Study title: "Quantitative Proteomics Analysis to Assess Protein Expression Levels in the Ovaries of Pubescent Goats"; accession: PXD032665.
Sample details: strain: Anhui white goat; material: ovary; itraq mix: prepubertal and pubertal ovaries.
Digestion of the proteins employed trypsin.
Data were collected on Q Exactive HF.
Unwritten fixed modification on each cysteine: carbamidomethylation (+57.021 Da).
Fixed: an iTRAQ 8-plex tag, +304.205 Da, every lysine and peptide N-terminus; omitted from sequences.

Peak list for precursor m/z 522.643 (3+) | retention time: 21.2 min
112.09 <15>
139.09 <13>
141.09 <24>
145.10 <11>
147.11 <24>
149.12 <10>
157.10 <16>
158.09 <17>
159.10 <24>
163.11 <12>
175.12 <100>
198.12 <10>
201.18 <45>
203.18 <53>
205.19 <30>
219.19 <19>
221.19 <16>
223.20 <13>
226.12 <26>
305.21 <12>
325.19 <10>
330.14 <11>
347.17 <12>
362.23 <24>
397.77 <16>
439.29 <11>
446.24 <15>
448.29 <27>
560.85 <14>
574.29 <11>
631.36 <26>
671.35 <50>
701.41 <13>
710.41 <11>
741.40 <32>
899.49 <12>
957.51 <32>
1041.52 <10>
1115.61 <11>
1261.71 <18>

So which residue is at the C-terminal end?
Arginine [R].

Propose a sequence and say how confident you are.
GKTPQVGDR
Match confidence: 99%

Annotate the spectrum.
112.09,immonium R-NH3
158.09,y1-NH3
175.12,y1
325.19,int. PQV
330.14,y3-NH3
347.17,y3
362.23,b1
397.77,b2++
439.29,b3-H2O++
446.24,y4
448.29,b3++
560.85,b5++
574.29,y5
671.35,y6